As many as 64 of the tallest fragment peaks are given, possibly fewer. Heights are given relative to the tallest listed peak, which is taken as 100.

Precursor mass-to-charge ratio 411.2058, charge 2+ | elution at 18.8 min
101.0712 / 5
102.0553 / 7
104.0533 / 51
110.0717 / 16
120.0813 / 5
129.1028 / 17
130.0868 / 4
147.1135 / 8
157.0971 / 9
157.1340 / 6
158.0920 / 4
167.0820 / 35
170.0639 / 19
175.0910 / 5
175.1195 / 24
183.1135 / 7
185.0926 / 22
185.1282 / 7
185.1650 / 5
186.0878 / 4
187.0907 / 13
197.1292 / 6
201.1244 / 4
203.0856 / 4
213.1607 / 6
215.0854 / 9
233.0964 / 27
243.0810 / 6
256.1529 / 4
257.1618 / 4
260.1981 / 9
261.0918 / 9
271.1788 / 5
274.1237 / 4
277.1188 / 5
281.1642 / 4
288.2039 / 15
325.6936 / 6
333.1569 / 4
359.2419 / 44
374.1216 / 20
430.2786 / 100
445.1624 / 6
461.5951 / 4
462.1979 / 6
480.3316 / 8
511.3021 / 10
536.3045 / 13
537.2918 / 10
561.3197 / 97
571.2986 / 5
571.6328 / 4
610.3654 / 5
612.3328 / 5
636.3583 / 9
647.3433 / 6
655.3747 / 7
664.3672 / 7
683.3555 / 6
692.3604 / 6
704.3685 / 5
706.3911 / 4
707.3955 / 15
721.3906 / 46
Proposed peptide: EMMAALR - 0.50; EMMAAIR - 0.50
The sequence fits with Ile and with Leu.
Fragment annotation (first sequence): [(102.0553, "a1"), (104.0533, "immonium M"), (157.1340, "int AL-CO"), (158.0920, "y1-NH3"), (175.0910, "int MA-CO"), (175.1195, "y1"), (185.1282, "int AL"), (203.0856, "int MA"), (233.0964, "a2"), (243.0810, "b2-H2O"), (261.0918, "b2"), (271.1788, "y2-NH3"), (274.1237, "int MAA"), (281.1642, "y5++"), (288.2039, "y2"), (359.2419, "y3"), (374.1216, "b3-H2O"), (430.2786, "y4"), (445.1624, "b4-H2O"), (561.3197, "y5"), (692.3604, "y6")]

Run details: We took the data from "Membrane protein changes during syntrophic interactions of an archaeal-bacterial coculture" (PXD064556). Species listed for the study: Nitratidesulfovibrio vulgaris str. Hildenborough and Methanococcus maripaludis S2. Recorded for this sample: material: whole cells; medium: CCMA medium, anaerobic, 37 °C; time: stationary phase. Peptides were produced with trypsin as the protease. Fragmentation was carried out by HCD, with Orbitrap Exploris 480 as the instrument.